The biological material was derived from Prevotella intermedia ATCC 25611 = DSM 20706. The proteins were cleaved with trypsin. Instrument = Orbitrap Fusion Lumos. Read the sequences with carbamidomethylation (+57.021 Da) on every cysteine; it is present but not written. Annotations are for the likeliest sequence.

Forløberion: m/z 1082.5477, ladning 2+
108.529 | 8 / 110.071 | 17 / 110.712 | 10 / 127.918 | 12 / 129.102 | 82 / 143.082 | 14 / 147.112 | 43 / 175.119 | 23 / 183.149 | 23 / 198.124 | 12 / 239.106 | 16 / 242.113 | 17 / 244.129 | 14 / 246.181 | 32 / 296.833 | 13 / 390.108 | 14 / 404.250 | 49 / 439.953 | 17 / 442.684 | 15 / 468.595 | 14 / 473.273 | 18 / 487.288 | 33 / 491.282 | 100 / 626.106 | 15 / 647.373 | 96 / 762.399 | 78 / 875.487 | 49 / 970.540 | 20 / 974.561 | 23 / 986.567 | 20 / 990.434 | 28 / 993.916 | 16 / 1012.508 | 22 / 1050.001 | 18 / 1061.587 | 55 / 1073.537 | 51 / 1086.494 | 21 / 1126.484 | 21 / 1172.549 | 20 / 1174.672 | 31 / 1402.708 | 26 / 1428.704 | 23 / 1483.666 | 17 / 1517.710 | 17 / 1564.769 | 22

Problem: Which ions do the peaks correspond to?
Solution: 147.11 y1; 246.18 y2; 404.25 y4; 491.28 y5; 647.37 y7; 762.40 y8; 875.49 y9; 974.56 y10; 1061.59 y11; 1174.67 y12; 487.29 b5; 990.43 b9; 1402.71 b13; 1517.71 b14; 129.10 y1-H2O; 473.27 y5-H2O; 1086.49 b10-NH3; 1172.55 b11-H2O; 1073.54 precursor-H2O++; 244.13 int(GVS); 390.11 int(CND)

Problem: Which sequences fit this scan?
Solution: KVTSANCNDLSVIN(deam)GVSGTVK
Confidence: almost certain, 99%

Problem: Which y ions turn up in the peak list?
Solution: y1, y2, y4, y5, y7, y8, y9, y10, y11 and y12.

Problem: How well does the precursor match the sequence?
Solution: Calculation gives m/z 1082.5494, hence an error of -1.5 ppm.